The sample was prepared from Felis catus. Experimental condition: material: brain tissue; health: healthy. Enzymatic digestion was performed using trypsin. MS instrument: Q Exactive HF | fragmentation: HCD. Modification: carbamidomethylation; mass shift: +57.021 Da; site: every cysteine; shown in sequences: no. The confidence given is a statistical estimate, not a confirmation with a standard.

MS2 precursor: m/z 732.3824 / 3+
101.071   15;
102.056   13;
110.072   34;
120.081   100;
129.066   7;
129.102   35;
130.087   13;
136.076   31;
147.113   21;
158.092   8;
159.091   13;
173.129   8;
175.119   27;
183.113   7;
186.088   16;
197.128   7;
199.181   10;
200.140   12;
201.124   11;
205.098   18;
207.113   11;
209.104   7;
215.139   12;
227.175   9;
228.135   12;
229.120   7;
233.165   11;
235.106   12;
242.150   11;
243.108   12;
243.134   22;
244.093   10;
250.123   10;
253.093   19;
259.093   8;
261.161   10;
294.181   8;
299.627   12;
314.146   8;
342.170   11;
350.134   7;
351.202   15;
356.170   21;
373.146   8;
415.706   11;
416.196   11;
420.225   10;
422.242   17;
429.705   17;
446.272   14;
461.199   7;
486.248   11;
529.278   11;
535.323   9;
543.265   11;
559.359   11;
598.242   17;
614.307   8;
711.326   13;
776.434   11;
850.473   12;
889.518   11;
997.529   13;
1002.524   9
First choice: DHHAHLFLNIFSDILAGFK
How sure: very high
Mods: none
Elemental formula: C104H151N27O26
Error: -3.2 ppm
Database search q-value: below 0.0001
Protein: 4-aminobutyrate aminotransferase, mitochondrial (ABAT, A0ABI7WQ92)
Neutral mass: 2194.125 Da
Order taken from the database: D1-H2, H3-H5, S12-I14
Fragment ions:
101.071   15 = ?;
102.056   13 = ?;
110.072   34 = imm. H;
120.081   100 = imm. F;
129.066   7 = ?;
129.102   35 = y1-H2O;
130.087   13 = y1-NH3;
136.076   31 = ?;
147.113   21 = y1;
158.092   8 = ?;
159.091   13 = ?;
173.129   8 = ?;
175.119   27 = ?;
183.113   7 = ?;
186.088   16 = ?;
197.128   7 = ?;
199.181   10 = ?;
200.140   12 = ?;
201.124   11 = ?;
205.098   18 = ?;
207.113   11 = ?;
209.104   7 = ?;
215.139   12 = ?;
227.175   9 = ?;
228.135   12 = ?;
229.120   7 = ?;
233.165   11 = ?;
235.106   12 = ?;
242.150   11 = int. LAG;
243.108   12 = ?;
243.134   22 = ?;
244.093   10 = ?;
250.123   10 = ?;
253.093   19 = b2;
259.093   8 = ?;
261.161   10 = ?;
294.181   8 = y2;
299.627   12 = b5++;
314.146   8 = ?;
342.170   11 = ?;
350.134   7 = int. FSD;
351.202   15 = y3;
356.170   21 = b6++;
373.146   8 = ?;
415.706   11 = ?;
416.196   11 = ?;
420.225   10 = ?;
422.242   17 = y4;
429.705   17 = b7++;
446.272   14 = ?;
461.199   7 = ?;
486.248   11 = b8++;
529.278   11 = ?;
535.323   9 = y5;
543.265   11 = b9++;
559.359   11 = ?;
598.242   17 = b5;
614.307   8 = ?;
711.326   13 = b6;
776.434   11 = ?;
850.473   12 = y8;
889.518   11 = ?;
997.529   13 = y9;
1002.524   9 = ?